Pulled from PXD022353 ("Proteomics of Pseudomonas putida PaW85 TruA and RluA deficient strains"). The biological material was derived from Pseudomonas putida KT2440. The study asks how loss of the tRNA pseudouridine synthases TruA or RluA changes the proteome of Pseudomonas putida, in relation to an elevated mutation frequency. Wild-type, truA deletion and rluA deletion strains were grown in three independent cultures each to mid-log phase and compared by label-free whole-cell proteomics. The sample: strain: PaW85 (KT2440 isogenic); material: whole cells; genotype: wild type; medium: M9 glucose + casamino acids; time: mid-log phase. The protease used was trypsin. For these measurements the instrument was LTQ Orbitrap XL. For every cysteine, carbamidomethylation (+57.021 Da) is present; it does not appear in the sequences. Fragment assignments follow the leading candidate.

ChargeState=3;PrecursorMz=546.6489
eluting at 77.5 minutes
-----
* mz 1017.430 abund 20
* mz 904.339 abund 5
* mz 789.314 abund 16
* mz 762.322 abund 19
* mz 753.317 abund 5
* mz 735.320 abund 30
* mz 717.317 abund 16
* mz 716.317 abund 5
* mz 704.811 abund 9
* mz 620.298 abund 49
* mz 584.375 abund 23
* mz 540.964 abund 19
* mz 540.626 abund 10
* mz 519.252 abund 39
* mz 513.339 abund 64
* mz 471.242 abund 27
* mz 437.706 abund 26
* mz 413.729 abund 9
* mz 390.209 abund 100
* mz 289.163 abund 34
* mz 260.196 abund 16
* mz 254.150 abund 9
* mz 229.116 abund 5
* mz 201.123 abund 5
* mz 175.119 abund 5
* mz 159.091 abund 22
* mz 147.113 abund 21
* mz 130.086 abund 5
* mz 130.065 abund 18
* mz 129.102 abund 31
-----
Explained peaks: y1 147.113, y2 260.196, y5 513.339, y6 584.375, b7 2+ 413.729, b8 2+ 471.242, y1-H2O 129.102, y1-NH3 130.086, internal PGV 254.150
Call: RKLQQGDDLAPGVLK [90%]
Modifications: none
Molecular formula: C71H124N22O22
Calculated monoisotopic mass: 1636.9261 Da
Share of listed intensity explained: 31%
Bonds covered: 6 of 14
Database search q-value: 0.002
Protein match: DNA-directed RNA polymerase subunit beta (rpoB, Q88QP2)
Protein positions: 1051-1065
Taxon: Pseudomonas putida